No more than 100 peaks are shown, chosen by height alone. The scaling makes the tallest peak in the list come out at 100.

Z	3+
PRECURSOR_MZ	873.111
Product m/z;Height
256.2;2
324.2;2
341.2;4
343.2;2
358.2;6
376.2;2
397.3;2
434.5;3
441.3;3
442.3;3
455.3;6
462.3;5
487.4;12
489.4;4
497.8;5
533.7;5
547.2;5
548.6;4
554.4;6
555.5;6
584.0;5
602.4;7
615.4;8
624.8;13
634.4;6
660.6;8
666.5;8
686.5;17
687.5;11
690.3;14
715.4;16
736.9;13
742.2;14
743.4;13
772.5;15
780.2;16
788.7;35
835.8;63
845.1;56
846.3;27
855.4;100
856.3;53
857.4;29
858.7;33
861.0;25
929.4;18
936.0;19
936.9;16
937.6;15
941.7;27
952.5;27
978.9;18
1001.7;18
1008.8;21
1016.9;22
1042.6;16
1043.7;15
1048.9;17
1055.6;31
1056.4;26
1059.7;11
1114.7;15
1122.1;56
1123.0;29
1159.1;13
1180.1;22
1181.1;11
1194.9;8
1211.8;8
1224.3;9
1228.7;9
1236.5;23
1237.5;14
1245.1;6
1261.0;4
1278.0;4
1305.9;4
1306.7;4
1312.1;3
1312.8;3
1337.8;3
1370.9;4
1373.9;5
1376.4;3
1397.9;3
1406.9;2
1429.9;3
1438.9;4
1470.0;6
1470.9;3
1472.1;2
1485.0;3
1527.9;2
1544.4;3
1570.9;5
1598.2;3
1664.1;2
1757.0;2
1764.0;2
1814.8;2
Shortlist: {"(pyro)-QTYPELDVIGGNVVTM(ox)SQAQNLIK": "probable, 90%"}
Modified residues: cyclisation to pyroglutamate on the N-terminus and oxidation on M16
Chemical formula: C114H185N29O39S
Theoretical neutral mass: 2616.3105 Da
Backbone bonds with an ion: 10 of 23
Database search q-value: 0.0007
Observed mass: 2616.311 Da
Order taken from the database: Q1-Y3, P4-E5, D7-V8, G10-M16, S17-Q18, N21-I23
Fragment ions:
487.4: y4
615.4: y5
686.5: y6
788.7: y15 2+
845.1: y16 2+
952.5: y18 2+
1008.8: y19 2+
376.2: b3
602.4: b5
715.4: b6
929.4: b8
1042.6: b9
858.7: b16 2+
1236.5: b23 2+
455.3: b4-H2O

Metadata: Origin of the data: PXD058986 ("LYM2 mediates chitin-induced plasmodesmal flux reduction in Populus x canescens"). Sample from Populus tremula x Populus alba. Sample conditions: strain: INRA 717-1B4; material: leaf; extract: chitin bead affinity pull-down, SDS-PAGE gel slice in-gel tryptic digest. The proteins underwent trypsin digestion. The instrument used was LTQ Orbitrap Velos. Fragment tolerance: 0.5 m/z.